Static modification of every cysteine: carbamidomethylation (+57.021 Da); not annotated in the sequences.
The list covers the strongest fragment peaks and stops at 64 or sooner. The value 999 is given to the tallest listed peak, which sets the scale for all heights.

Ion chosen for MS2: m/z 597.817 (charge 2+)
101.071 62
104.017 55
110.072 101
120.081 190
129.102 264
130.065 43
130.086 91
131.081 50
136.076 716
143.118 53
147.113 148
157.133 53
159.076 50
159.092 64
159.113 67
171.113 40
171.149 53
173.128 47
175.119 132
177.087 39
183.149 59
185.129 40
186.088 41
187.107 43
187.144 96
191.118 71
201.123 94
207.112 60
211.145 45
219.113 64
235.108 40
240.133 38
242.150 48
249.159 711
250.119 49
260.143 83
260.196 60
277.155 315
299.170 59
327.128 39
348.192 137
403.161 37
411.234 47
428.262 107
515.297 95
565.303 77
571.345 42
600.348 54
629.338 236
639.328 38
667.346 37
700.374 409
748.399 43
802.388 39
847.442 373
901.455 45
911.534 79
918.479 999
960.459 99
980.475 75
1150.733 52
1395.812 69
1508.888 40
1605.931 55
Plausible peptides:
1. YIAFANSPVGR (99%)
Chemical formula: C55H83N15O15; Theoretical neutral mass: 1193.6193 Da; Matched intensity: 62%; Cleavages seen: 7 of 10; Neutral mass: 1193.619 Da
Assigned peaks:
918.479,y9
136.076,immonium Y
249.159,a2
700.374,y7
847.442,y8
277.155,b2
629.338,y6
120.081,immonium F
348.192,b3
175.119,y1
428.262,y4
515.297,y5
191.118,int(AF-28)
219.113,int(AF)
157.133,int(IA-28)
411.234,y4-17
901.455,y9-17
186.088,int(AN)
185.129,int(IA)

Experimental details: Cleavage enzyme: trypsin. Charge deconvolution was applied to those fragments whose charge was readable.